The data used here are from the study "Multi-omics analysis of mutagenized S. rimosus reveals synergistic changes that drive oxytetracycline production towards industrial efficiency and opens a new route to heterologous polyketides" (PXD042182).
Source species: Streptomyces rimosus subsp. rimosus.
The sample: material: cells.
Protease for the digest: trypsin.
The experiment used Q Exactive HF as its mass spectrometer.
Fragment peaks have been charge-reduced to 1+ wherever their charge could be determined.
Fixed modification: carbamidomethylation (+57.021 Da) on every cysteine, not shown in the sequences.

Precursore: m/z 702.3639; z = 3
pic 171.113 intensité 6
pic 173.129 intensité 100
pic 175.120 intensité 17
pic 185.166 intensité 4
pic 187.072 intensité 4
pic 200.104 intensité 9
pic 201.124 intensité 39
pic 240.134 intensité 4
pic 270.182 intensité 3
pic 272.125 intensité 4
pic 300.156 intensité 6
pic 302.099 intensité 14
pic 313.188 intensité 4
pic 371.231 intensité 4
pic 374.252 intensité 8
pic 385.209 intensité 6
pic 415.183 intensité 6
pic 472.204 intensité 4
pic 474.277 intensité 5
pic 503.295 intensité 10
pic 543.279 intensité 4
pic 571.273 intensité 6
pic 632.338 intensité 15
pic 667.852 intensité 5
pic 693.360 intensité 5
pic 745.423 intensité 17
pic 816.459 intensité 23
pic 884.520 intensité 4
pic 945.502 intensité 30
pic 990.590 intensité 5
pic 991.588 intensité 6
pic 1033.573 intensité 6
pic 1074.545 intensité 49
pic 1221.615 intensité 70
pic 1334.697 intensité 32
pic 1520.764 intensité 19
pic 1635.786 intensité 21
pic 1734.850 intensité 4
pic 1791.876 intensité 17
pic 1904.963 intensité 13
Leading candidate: TVLGVDGELFEEALEEAKR - 99%
Modifications: none; Elemental formula: C92H149N23O33; Bond coverage: 15 of 18; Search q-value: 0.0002; Species: Streptomyces rimosus; Neutral mass: 2104.070 Da; Stretches of unproven order: T1-V2, G7-E8, A17-K18
Identified fragments: internal LG (171.113); a2 (173.129); y1 (175.120); internal GE (187.072); b2 (201.124); internal VLG (270.182); internal GVD (272.125); internal GEL (300.156); internal DGE (302.099); b4 (371.231); y3 (374.252); internal LGVD (385.209); internal DGEL (415.183); y4 (503.295); y5 (632.338); y11++ (667.852); y6 (745.423); y7 (816.459); y8 (945.502); y9 (1074.545); y10 (1221.615); y11 (1334.697); y13 (1520.764); y14 (1635.786); y15 (1734.850); y16 (1791.876); y17 (1904.963)